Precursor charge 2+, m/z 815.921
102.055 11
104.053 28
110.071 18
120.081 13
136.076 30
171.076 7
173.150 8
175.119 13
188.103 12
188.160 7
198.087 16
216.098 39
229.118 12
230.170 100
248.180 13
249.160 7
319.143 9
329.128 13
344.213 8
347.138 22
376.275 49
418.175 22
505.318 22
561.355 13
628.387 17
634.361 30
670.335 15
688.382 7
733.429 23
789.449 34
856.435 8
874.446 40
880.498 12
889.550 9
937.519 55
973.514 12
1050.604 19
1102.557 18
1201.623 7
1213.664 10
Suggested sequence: NTMAYIGFVEEK[TMT6plex]
Posterior probability: 0.99
Calculated monoisotopic mass: 1629.8275 Da | Bond coverage: 10 of 11 | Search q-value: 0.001 | Protein's organism: Homo sapiens | Measured neutral mass: 1629.827 Da
Matched peaks: y1 (376.275); y2 (505.318); y3 (634.361); y4 (733.429); y5 (880.498); y6 (937.519); y7 (1050.604); y8 (1213.664); b2 (216.098); b3 (347.138); b4 (418.175); b2-H2O (198.087); b3-H2O (329.128); a2 (188.103); a3 (319.143); int. VE (229.118); E immonium (102.055); M immonium (104.053); F immonium (120.081); Y immonium (136.076); whole tag (230.170)

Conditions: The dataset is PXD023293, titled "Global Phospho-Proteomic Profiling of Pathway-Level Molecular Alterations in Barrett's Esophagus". This sample is of Homo sapiens origin. Sample conditions: material: esophageal biopsy; multiplexed: Barrett's esophagus, paired adjacent normal and non-Barrett's control biopsies. The peptides result from digestion with trypsin. Data were collected on Q Exactive HF-X. Note that fragments of known charge are reported as if singly charged.